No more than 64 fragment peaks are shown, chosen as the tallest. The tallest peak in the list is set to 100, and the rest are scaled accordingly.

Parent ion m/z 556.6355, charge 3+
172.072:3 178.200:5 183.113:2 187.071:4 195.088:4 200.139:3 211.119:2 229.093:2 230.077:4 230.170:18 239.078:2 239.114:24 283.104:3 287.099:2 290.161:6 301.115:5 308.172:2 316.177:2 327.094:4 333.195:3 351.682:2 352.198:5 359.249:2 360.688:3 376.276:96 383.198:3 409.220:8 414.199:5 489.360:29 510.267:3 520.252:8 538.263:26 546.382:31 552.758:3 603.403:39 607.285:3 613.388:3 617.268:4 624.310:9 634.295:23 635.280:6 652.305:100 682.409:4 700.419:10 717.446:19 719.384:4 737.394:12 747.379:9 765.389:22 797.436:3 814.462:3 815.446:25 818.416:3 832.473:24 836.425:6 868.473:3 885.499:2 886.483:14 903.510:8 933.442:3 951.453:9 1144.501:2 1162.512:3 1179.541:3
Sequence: HTLGENIADNGGLK(+229.16)
Estimated probability: 0.99
Also possible: none
Calculated monoisotopic mass: 1666.8841 Da; Intensity explained: 91%; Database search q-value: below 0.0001; Source protein: Endothelin-converting enzyme 1 (Ece1, Q4PZA2); Location: 662-675; Taxon: Mus musculus; Precursor neutral mass: 1666.885 Da
Peak labels:
172.072	int NG
187.071	int GE
211.119	a2
229.093	int NGG
230.077	int DN
230.170	tag ion
239.114	b2
283.104	int GEN-H2O
287.099	int DNG
301.115	int GEN
352.198	b3
359.249	y1-NH3
376.276	y1
383.198	b7²⁺
409.220	b4
414.199	int LGEN
489.360	y2
510.267	a5
520.252	b5-H2O
538.263	b5
546.382	y3
552.758	b11-H2O²⁺
603.403	y4
624.310	a6
634.295	b6-H2O
635.280	b6-NH3
652.305	b6
700.419	y5-NH3
717.446	y5
737.394	a7
747.379	b7-H2O
765.389	b7
814.462	y6-H2O
815.446	y6-NH3
818.416	b8-H2O
832.473	y6
836.425	b8
885.499	y7-H2O
886.483	y7-NH3
903.510	y7
933.442	b9-H2O
951.453	b9
1162.512	b12-NH3
1179.541	b12

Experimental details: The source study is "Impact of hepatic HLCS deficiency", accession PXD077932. Sample origin: Mus musculus. Sample conditions: run type: fraction series; material: liver; genotype: Hlcs floxed; time: 24 h fasted; tmt mix: eGFP-injected control and iCre-injected Hlcs liver knockout; fraction: 23. Protease: trypsin. Tandem mass spectra were obtained on Orbitrap Fusion Lumos by means of HCD fragmentation.